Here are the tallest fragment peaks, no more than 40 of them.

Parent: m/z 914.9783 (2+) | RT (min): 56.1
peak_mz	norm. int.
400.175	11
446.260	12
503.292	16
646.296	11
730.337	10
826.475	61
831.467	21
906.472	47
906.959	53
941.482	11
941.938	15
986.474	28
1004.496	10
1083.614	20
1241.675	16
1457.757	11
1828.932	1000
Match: HNFGENVSLTGVAGGTIR
Conf.: 0.60
Lower-ranked matches: n/a
Measured neutral mass: 1827.942 Da
Fragment matches: 503.292 is y5 | 831.467 is y9 | 906.472 is parent-NH3++ | 1828.932 is parent

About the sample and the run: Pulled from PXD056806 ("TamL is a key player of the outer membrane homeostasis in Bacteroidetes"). Source organism: Flavobacterium johnsoniae. Recorded for this sample: medium: CYE medium. The protein sample was treated with trypsin for digestion. Mass spectrometer used: timsTOF Pro.